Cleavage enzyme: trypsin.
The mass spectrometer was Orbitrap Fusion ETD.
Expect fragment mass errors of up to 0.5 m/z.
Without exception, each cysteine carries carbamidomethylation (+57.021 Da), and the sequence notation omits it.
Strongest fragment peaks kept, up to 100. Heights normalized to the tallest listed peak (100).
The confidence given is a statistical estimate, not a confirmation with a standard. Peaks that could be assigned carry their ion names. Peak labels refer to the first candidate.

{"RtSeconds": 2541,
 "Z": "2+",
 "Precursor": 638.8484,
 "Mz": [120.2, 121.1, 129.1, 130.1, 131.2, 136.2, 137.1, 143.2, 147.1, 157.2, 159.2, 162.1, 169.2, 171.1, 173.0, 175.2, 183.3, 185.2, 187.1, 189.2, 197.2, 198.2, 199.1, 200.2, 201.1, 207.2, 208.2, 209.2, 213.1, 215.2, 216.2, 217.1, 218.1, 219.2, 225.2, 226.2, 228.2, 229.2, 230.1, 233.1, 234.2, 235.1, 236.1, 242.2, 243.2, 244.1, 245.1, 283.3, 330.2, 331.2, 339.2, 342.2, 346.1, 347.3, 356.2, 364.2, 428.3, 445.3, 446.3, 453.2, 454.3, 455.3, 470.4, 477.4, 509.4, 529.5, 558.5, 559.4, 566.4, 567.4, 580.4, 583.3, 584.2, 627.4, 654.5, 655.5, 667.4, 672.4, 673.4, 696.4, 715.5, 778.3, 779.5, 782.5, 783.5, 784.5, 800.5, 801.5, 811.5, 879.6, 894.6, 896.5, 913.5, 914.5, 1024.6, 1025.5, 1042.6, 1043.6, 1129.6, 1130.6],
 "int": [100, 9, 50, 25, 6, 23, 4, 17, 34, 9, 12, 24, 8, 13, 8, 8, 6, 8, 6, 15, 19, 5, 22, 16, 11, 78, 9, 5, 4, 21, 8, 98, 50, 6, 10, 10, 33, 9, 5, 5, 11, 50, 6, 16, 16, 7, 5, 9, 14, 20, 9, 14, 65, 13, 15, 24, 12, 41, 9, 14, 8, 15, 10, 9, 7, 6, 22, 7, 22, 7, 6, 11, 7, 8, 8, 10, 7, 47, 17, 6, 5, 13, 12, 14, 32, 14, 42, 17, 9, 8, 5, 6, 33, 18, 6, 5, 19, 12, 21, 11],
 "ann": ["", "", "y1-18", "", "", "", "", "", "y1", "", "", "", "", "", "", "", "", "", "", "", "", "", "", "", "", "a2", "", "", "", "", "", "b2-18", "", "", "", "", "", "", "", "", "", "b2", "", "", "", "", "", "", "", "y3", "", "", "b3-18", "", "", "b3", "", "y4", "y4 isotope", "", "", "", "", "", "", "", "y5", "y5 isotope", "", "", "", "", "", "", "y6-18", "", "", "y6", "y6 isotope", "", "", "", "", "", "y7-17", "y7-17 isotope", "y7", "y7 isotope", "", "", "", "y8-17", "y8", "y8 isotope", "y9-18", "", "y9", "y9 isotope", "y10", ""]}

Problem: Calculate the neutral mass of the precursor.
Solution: Taking the proton mass 1.00728 off the m/z and then multiplying by 2 gives 1275.682 Da.

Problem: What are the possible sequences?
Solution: FSELQNLNLAK
Confidence in the match: very high
Close rivals: n/a

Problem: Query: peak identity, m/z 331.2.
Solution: What appears at m/z 331.2 is y3, namely the last 3 residues (LAK), charge 1+.

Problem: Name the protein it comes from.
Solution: Leucine Rich repeats (2 copies) (BB050_03391, A0AAC9GJB2, Flavobacterium anhuiense), residues 1901 to 1911.

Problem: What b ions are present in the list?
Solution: b2 and b3.

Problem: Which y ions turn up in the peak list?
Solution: y1, y3, y4, y5, y6, y7, y8, y9 and y10.